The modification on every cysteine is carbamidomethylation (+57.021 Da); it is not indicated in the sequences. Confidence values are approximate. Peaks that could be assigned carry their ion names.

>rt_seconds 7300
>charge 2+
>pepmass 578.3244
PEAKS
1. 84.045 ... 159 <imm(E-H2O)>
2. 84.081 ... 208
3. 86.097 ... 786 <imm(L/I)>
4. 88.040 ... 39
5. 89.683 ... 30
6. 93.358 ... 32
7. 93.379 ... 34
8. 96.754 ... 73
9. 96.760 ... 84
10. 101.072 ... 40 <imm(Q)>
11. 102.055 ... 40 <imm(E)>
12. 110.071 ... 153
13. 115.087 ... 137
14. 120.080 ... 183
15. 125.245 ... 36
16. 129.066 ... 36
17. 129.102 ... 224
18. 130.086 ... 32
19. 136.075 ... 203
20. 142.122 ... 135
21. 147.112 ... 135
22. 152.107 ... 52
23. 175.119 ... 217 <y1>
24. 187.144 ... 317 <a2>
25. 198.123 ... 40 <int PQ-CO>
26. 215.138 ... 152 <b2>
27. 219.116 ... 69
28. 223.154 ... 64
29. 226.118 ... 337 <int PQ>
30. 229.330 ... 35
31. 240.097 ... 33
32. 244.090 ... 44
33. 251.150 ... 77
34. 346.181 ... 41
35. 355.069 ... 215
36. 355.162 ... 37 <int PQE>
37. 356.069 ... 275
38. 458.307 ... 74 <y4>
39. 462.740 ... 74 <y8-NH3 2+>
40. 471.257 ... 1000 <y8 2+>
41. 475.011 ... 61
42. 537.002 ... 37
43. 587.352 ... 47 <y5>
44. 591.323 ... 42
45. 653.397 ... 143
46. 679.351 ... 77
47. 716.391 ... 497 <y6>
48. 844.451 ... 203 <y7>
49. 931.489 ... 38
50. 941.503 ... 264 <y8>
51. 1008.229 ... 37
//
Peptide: LTPQEEAVLR, probability 99%
PTMs: none | Formula: C50H86N14O17 | Theoretical neutral mass: 1154.6295 Da | Precursor mass error: +4.1 ppm | Explained intensity: 58% | Bond coverage: 6 of 9 | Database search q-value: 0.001 | Residues the ladder does not order: L1-T2, A7-L9

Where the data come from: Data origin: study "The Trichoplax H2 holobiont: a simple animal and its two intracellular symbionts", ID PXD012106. The biological material was derived from Trichoplax sp. H2. Experimental condition: material: whole animals. For digestion, trypsin was used. Instrument = Q Exactive; fragmentation = HCD.